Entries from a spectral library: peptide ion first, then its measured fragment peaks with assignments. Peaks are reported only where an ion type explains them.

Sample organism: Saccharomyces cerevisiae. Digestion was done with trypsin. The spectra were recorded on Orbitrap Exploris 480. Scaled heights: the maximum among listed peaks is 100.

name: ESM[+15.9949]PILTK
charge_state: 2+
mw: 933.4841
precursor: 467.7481
moz: [102.055,129.102,130.086,147.113,183.149,189.087,211.145,230.151,248.160,324.230,346.107,361.245,425.279,474.325,553.374,571.380,718.422,724.383,805.450]
y: [12,28,9,32,33,9,26,7,32,16,20,45,9,9,8,100,9,4,5]
annotation: ["a(1)+","y(1)-H2O+","y(1)-NH3+","y(1)+","internal PI-CO","a(2)+","internal PI","y(2)-H2O+","y(2)+","internal PIL","b(3)-H2O+","y(3)+","internal PILT","y(4)+","y(5)-H2O+","y(5)+","y(6)+","b(7)-CH4SO+","y(7)+"]
Posterior probability: 0.99